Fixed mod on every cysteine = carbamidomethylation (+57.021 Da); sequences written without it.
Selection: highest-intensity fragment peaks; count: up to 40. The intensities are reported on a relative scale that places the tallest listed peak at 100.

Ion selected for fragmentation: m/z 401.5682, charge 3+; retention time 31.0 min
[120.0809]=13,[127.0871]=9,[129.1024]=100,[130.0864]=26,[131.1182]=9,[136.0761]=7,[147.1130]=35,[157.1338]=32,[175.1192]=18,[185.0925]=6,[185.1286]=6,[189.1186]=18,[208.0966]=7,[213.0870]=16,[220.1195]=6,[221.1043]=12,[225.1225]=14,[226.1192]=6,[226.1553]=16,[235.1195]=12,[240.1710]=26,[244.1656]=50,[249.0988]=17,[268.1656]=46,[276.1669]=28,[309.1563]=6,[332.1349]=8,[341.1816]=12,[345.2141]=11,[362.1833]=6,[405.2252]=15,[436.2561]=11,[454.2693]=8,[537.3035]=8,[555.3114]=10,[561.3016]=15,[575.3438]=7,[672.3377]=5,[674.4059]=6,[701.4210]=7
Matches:
  (+26.02)-IQHPDKLTPK, 90%
PTMs: an acetaldehyde adduct on the N-terminus | Error: +0.7 ppm | Protein match: LysM domain protein (TDE_0018, Q73RR7) | Protein positions: 106-115 | Order not fixed by the main ion series: I1-Q2, K6-L7
Identified fragments:
129.1024  y1-H2O
130.0864  y1-NH3
147.1130  y1
226.1553  y2-H2O
240.1710  a2
244.1656  y2
268.1656  b2
309.1563  b5 2+
341.1816  PDK internal
345.2141  y3
405.2252  b3
454.2693  PDKL internal
555.3114  PDKLT internal
701.4210  y6

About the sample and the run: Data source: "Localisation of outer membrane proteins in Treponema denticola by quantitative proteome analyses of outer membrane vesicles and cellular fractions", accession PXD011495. Organism(s): Treponema denticola ATCC 35405. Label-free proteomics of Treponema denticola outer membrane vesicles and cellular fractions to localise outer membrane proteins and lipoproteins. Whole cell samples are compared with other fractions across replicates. Digestion: trypsin. Mass spectrometer: Q Exactive. Fragmentation method: HCD.